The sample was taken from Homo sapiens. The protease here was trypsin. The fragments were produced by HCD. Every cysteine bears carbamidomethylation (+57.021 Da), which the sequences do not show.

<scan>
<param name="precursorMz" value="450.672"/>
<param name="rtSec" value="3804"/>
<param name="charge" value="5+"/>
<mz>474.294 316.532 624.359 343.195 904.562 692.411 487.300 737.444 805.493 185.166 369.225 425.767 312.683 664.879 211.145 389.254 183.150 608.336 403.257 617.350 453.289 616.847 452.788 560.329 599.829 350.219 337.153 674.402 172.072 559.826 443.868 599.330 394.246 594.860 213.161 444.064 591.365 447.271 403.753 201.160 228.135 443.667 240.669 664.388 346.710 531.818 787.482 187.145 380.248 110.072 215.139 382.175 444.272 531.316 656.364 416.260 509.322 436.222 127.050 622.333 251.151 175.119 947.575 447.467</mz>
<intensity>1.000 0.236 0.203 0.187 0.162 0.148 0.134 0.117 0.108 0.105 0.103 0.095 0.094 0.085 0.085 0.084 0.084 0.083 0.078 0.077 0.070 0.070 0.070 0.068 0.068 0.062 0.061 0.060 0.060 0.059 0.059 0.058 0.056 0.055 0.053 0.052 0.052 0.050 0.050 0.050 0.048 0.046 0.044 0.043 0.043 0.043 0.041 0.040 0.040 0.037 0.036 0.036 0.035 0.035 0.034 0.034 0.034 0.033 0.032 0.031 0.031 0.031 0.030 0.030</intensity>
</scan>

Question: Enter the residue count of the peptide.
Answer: It contains 20 residues.

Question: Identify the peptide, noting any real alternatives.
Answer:
  LVHLQTLVLNGNPLLHAQLR 0.99

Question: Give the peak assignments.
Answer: 110.072 immonium H, 172.072 int NG, 175.119 y1, 183.150 int PL-CO, 185.166 a2, 187.145 int TL-CO, 211.145 int PL, 213.161 b2, 215.139 int TL, 228.135 int LN, 251.151 int HL, 312.683 y5^2, 316.532 y8^3, 346.710 b6^2, 350.219 b3, 369.225 y6^2, 394.246 b7-H2O^2, 416.260 y3, 425.767 y7^2, 444.272 b8-NH3^2, 447.271 precursor-NH3^5, 447.467 precursor-NH3^5 isotope, 452.788 b8^2, 453.289 b8^2 isotope, 474.294 y8^2, 487.300 y4, 531.316 y9^2, 531.818 y9^2 isotope, 559.826 y10^2, 560.329 y10^2 isotope, 591.365 b5, 594.860 b11^2, 608.336 y11-NH3^2, 616.847 y11^2, 617.350 y11^2 isotope, 624.359 y5, 664.879 y12-NH3^2, 674.402 b6-H2O, 692.411 b6, 737.444 y6, 787.482 b7-H2O, 805.493 b7, 904.562 b8, 947.575 y8

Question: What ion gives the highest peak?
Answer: That's y8^2 at m/z 474.294, in other words the last 8 residues (PLLHAQLR), charge 2+.

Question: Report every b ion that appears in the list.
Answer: b2, b3, b5, b6, b7, b8 and b11.

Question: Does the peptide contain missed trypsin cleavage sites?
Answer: Missed cleavages: none.